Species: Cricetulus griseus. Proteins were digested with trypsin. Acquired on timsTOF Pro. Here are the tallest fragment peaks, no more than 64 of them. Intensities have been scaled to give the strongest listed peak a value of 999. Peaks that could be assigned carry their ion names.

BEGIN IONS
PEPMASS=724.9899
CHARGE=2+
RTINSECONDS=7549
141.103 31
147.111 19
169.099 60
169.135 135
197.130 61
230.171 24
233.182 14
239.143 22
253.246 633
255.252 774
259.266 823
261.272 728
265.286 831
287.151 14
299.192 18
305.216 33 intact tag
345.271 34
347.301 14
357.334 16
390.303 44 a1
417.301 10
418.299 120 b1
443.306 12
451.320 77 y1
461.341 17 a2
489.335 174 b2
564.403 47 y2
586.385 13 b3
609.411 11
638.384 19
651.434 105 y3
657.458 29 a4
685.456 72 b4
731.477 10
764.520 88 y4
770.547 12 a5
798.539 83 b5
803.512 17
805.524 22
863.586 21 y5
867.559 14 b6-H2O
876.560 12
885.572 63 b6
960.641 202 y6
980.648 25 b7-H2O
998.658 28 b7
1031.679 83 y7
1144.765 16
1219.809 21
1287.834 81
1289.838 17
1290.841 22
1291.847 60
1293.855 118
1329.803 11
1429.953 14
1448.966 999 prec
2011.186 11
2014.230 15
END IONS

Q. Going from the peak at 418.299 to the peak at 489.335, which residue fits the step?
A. Observed difference: 71.036. Matching residue: alanine (A). Residue mass: 71.037.

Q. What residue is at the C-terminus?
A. K, that is, lysine.

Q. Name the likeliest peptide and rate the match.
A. [TMTpro]-LAPVLSIK[TMTpro]
Assignment confidence: confident
Competing matches: n/a